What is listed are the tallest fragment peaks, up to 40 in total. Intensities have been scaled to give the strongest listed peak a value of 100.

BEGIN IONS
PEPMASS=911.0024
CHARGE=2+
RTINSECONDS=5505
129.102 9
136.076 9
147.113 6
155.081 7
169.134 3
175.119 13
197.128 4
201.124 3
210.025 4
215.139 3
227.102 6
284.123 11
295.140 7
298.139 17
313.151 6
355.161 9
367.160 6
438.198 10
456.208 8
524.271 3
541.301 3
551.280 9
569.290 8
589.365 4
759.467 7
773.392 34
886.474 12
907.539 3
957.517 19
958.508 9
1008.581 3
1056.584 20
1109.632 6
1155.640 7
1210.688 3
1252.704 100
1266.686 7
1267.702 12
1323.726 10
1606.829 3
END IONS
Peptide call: LTGPEAPVVALPSWLDR
Est. probability: 99%
Formula: C84H133N21O24; Backbone bonds with an ion: 9 of 16; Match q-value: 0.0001; Neutral mass: 1819.990 Da; Order not shown by the fragments: L1-T2, G3-E5, P12-D16
Peak assignments:
| m/z | ion |
|---|---|
| 155.081 | int(GP) |
| 175.119 | y1 |
| 197.128 | b2-H2O |
| 215.139 | b2 |
| 227.102 | int(PE) |
| 284.123 | int(GPE) |
| 298.139 | int(PEA) |
| 355.161 | int(GPEA) |
| 541.301 | a6 |
| 551.280 | b6-H2O |
| 569.290 | b6 |
| 773.392 | y6 |
| 886.474 | y7 |
| 957.517 | y8 |
| 1056.584 | y9 |
| 1155.640 | y10 |
| 1252.704 | y11 |
| 1323.726 | y12 |
| 1606.829 | y15 |

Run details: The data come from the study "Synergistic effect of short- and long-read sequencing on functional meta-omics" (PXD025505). Sample details: organism: human gut metagenome; material: feces; clinical group: healthy; extract: protein fraction from sequential DNA/RNA/protein extraction, in-gel tryptic digest. Cleaved with trypsin. The peptides were measured on Q Exactive HF.